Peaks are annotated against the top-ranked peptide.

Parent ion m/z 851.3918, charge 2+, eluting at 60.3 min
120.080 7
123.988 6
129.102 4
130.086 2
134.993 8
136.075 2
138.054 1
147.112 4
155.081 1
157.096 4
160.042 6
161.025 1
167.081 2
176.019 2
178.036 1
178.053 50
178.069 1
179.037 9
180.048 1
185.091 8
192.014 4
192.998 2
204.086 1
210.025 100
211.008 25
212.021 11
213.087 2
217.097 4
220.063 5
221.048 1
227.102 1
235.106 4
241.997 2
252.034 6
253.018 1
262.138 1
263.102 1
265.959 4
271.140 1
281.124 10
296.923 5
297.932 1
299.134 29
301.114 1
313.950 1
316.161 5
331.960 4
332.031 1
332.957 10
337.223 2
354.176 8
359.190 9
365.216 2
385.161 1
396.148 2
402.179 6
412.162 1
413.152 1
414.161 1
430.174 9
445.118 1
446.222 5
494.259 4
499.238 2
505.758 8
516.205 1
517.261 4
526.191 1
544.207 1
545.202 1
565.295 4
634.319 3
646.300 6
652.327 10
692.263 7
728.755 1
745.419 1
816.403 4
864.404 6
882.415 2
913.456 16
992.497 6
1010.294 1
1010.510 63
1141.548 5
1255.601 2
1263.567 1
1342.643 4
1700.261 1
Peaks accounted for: F immonium (120.08); y1-H2O (129.10); y1-NH3 (130.09); y1 (147.11); a2 (235.11); y2 (262.14); b2 (263.10); internal-PSN-H2O (281.12); internal-PSN (299.13); y3 (359.19); internal-PPGI (365.22); internal-DPSN (414.16); internal-PSNM (430.17); y4 (446.22); internal-PPGIE (494.26); y10++ (505.76); y5 (517.26); internal-PPGIEA (565.30); y6 (646.30); b6 (692.26); y8 (816.40); y9 (913.46); y10-H2O (992.50); y10 (1010.51); y11 (1141.55); y12 (1255.60)
Likeliest peptide: FDPSNMPPGIEASPDK, probability 99%
Molecular formula: C74H112N18O26S; Calculated mass: 1700.7716 Da; Precursor mass error: -1.5 ppm; Cleavages seen: 12 of 15; Precursor neutral mass: 1700.769 Da; Peptide ends: one end was not made by the enzyme

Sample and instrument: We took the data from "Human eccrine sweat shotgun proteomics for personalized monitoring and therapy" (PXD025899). The sample derives from Homo sapiens. Experimental condition: run type: pooled QC. Proteins were subjected to digestion with trypsin. Recorded with HCD fragmentation (instrument: Q Exactive Plus).